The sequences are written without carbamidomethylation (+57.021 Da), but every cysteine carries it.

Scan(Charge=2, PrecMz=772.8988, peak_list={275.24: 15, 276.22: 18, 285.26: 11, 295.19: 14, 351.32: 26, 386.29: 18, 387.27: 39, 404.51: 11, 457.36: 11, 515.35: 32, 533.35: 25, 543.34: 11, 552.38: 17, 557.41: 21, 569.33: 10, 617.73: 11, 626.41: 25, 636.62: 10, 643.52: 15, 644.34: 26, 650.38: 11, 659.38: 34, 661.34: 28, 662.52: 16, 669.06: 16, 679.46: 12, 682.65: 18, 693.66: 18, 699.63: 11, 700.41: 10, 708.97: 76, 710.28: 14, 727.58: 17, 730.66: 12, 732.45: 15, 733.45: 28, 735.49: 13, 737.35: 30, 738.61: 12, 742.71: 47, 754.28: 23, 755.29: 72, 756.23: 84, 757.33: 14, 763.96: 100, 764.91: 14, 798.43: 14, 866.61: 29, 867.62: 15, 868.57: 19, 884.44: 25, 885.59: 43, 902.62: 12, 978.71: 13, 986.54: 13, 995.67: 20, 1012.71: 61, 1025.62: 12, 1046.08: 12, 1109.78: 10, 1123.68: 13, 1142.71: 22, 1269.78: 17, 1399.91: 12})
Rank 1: EVEERLQKEQEK
How sure: 0.99
Modifications: none; Monoisotopic mass: 1543.7842 Da; Explained intensity: 39%; Bond coverage: 5 of 11; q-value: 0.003; From protein: Eukaryotic translation initiation factor 4B (Eif4b, Q8BGD9); Position in protein: 375-386; Measured neutral mass: 1543.783 Da
Peak annotations: p-H2O++ = 763.96, b6+ = 756.23, b8+ = 1012.71, y3-NH3+ = 387.27, y4-H2O+ = 515.35, b7-H2O+ = 866.61, y5+ = 661.34, y5-NH3+ = 644.34, y4+ = 533.35, b7+ = 884.44, y2+ = 276.22, y3-H2O+ or y6-H2O++ = 386.29, b10+ = 1269.78, b7-H2O+ isotope = 867.62, b5+ or y5-H2O+ = 643.52, b6+ isotope = 757.33, b9-H2O+ = 1123.68, y7+ = 902.62

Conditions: The biological material was derived from Mus musculus. Recorded for this sample: strain: Neuro2A; material: anti-FLAG immunoprecipitate from whole cell extract; extract: anti-FLAG affinity purification, SDS-PAGE. Proteolysis: trypsin. MS instrument: LTQ Orbitrap. Low-resolution MS/MS; allow 0.5 m/z on fragment masses.